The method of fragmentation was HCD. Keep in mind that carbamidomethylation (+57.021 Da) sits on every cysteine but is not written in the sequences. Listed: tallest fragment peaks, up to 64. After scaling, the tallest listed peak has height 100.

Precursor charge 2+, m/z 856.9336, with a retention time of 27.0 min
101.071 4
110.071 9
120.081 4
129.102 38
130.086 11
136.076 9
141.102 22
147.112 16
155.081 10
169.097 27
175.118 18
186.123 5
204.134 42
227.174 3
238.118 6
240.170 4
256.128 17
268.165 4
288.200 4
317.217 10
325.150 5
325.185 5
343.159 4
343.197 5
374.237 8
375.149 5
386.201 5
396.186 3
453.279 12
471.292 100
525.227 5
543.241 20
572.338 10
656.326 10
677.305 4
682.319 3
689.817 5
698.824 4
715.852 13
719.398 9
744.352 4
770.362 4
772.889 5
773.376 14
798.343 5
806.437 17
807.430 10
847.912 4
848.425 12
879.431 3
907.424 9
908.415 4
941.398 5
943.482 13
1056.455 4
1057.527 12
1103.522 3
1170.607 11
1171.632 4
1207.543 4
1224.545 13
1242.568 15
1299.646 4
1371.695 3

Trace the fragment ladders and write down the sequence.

A neutral mass of 1711.853 Da follows from the precursor at m/z 856.9336 with charge 2+.

y ladder from the C-terminus, baseline water + proton = 19.018:
y1 147.112: +128.094 = K
y2 204.134: +57.022 = G
y3 317.217: +113.083 = L/I
y4 374.237: +57.020 = G
y5 471.292: +97.055 = P
y6 572.338: +101.046 = T
y7 719.398: +147.060 = F
y8 806.437: +87.039 = S
y9 943.482: +137.045 = H
y10 1057.527: +114.045 = N
y11 1170.607: +113.080 = L/I
y12 1299.646: +129.039 = E
MH+ exceeds the last y ion by 413.21, corresponding to a gap that this step does not resolve

b ladder, read from the N-terminal end, beginning with a proton (1.007):
b2 169.097: +168.090 = tentatively A + P, order unknown
b3 256.128: +87.031 = S
b4 343.159: +87.031 = S
b6 543.241: +200.082 = tentatively A + E, order unknown
b7 656.326: +113.085 = L/I
b8 770.362: +114.036 = N
b9 907.424: +137.062 = H
b 1242.568: +335.144 = a gap that this step does not resolve

From b 343.159, y 1299.646 and the neutral mass: 71.06 = A

From these steps alone: [168.090]SSAELNHSFTPGLGK. I and L are not distinguished.

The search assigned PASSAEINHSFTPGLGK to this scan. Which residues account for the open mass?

- PA: calculated 168.090, observed 168.090
Its calculated mass is 1711.853 Da, and the precursor gives 1711.853.

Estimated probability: 0.99
Ion assignments: y1 at 147.112, y2 at 204.134, y3 at 317.217, y4 at 374.237, y5 at 471.292, y6 at 572.338, y7 at 719.398, y8 at 806.437, y9 at 943.482, y10 at 1057.527, y11 at 1170.607, y12 at 1299.646, y15++ at 772.889, b2 at 169.097, b3 at 256.128, b4 at 343.159, b6 at 543.241, b7 at 656.326, b8 at 770.362, b9 at 907.424, b12 at 1242.568, b14++ at 698.824, y1-H2O at 129.102, y1-NH3 at 130.086, y2-H2O at 186.123, b3-H2O at 238.118, b4-H2O at 325.150, b5-H2O at 396.186, b6-H2O at 525.227, b12-H2O at 1224.545, b14-H2O++ at 689.817, a2 at 141.102, a9 at 879.431, p-H2O++ at 847.912, p-NH3++ at 848.425, int PG at 155.081, int PGL at 268.165, int PGLG at 325.185, int SSAE at 375.149, imm H at 110.071, imm F at 120.081